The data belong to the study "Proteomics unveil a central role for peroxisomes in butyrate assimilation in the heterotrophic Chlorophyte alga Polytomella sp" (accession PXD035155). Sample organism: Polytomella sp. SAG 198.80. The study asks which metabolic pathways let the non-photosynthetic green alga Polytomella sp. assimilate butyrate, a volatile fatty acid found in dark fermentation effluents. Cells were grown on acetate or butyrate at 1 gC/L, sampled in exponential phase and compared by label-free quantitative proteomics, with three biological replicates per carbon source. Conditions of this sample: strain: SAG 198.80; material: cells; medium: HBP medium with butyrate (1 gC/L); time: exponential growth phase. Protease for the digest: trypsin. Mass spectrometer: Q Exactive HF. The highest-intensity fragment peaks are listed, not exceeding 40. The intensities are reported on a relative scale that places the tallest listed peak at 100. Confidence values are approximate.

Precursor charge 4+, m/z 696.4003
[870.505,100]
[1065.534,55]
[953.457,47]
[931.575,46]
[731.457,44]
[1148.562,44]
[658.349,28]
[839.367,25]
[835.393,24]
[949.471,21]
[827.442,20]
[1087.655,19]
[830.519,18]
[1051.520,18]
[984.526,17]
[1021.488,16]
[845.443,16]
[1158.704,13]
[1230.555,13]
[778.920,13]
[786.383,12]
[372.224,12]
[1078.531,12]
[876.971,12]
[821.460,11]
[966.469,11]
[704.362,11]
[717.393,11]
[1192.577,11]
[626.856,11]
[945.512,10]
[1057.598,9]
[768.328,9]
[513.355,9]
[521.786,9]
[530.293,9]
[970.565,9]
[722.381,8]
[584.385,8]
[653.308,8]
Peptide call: VPPTLKPEHAAPLLC(cam)AGVTVFAPLKR
Certainty: 90%
Could also be: none in contention
Mods: carbamidomethylation on C15 | Molecular formula: C129H212N34O32S | Monoisotopic mass: 2781.5728 Da | Share of listed intensity explained: 21% | Backbone bonds with an ion: 8 of 25 | Protein: Enoyl reductase (ER) domain-containing protein (PPAR00522_LOCUS15430, A0A7S0VAU5) | Location: 218-243 | Measured neutral mass: 2781.572 Da
Identified fragments:
513.355,y4
584.385,y5
731.457,y6
830.519,y7
876.971,b17^2+
931.575,y8
1087.655,y10
1158.704,y11